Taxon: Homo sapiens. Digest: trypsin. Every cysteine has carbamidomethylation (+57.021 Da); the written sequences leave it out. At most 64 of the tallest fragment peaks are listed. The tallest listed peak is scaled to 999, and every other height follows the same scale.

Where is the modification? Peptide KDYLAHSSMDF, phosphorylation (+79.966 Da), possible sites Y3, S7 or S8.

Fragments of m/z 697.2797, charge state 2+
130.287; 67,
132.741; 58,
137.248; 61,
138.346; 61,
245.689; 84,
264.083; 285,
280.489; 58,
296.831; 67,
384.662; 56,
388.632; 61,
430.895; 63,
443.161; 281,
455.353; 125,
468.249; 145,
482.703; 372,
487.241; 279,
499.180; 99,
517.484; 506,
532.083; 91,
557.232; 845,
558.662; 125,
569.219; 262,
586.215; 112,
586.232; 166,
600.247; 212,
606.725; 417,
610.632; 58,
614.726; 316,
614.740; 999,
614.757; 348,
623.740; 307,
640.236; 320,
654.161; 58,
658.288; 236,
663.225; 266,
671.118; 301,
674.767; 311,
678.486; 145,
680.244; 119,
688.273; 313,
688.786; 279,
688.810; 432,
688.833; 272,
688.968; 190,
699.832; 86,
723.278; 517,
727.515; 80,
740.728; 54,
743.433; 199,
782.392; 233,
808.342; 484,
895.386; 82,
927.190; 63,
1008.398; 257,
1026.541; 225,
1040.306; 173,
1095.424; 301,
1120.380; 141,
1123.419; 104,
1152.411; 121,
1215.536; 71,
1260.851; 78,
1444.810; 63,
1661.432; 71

The modification must be on Y3, not on S7, to fit b4 at 600.247, y6 at 723.278 and b6 at 808.342. Fits Y3, not S8: b4 at 600.247, y6 at 723.278 and b6 at 808.342. KDY[Phospho]LAHSSMDF, modified at Y3.

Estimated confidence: 99%
Fragment assignments:
b8-H2O++ 482.70
y4 499.18
b9++ 557.23
y5 586.22
b4 600.25
b10++ 614.74
precursor-H2O++ 688.27
y6 723.28
b6 808.34
b7 895.39
b9-H2O 1095.42